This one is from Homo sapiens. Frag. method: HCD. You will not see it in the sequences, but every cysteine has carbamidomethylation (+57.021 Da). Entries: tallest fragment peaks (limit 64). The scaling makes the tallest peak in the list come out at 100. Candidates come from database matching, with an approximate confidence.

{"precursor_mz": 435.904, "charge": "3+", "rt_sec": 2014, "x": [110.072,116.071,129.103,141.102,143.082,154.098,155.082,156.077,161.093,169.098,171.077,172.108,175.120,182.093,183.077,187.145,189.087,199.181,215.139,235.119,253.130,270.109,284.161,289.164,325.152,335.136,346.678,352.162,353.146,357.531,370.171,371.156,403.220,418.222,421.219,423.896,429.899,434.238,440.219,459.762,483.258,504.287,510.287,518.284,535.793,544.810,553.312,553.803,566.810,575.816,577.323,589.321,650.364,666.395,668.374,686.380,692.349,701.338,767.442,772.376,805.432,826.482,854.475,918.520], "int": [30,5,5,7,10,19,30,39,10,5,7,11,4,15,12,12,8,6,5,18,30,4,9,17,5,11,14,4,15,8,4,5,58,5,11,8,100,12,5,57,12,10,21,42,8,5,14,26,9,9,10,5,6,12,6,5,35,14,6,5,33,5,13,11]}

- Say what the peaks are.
  156.08 → y(1) +H
253.13 → y(2) +P
421.22 → y(4) +PA
577.32 → y(5) +R
289.16 → y(5)^2+
692.35 → y(6) +D
346.68 → y(6)^2+
805.43 → y(7) +I
403.22 → y(7)^2+
918.52 → y(8) +L
459.76 → y(8)^2+
510.29 → y(9)^2+ +T
553.80 → y(10)^2+ +S
589.32 → y(11)^2+ +A
575.82 → b(11)^2+
235.12 → y(2)-H2O
182.09 → b(2)-H2O
183.08 → b(2)-NH3
270.11 → b(3)-NH3
370.17 → b(4)-H2O
371.16 → b(4)-NH3
483.26 → b(5)-H2O
434.24 → b(8)-H2O^2+
518.28 → b(10)-H2O^2+
566.81 → b(11)-H2O^2+
172.11 → a(2)
429.90 → precursor-H2O^3+
141.10 → int. PA-CO
161.09 → int. ST-CO
169.10 → int. PA
171.08 → int. ST-H2O
187.15 → int. TL-CO
189.09 → int. ST
215.14 → int. TL
110.07 → immonium H

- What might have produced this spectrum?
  {"QASTLIDRPAPH": "99%"}

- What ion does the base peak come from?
  At m/z 429.899: precursor-H2O^3+, corresponding to the whole peptide after loss of water.

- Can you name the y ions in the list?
  y1, y2, y4, y5, y6, y7, y8, y9, y10 and y11.